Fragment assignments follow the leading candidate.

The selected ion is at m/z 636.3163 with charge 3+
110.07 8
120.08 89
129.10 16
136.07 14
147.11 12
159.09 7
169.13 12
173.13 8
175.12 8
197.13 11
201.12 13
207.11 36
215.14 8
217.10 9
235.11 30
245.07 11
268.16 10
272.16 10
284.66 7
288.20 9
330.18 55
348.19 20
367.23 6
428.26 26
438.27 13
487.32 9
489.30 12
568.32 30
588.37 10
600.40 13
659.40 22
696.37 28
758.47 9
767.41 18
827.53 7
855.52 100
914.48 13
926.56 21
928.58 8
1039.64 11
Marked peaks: immonium F = 120.08, y1 = 175.12, a2 = 207.11, b2-H2O = 217.10, b2 = 235.11, internal ASL = 272.16, y5^2+ = 284.66, internal SLF-H2O = 330.18, internal SLF = 348.19, y5 = 568.32, y7 = 696.37, y8 = 767.41, y9 = 914.48
Peptide: SFDSADVASLFAGAPAQPR
Posterior probability: 90%
Chemical formula: C84H127N23O28; Matched intensity: 47%; Cleavages seen: 6 of 18; Observed mass: 1905.927 Da

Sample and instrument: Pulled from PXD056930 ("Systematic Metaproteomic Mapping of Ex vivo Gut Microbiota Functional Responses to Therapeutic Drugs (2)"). Recorded for this sample: organism: human gut metagenome; material: feces (ex vivo cultured gut microbiota). Proteins were proteolysed with trypsin. Fragment spectra were generated by HCD and measured on Orbitrap Exploris 480.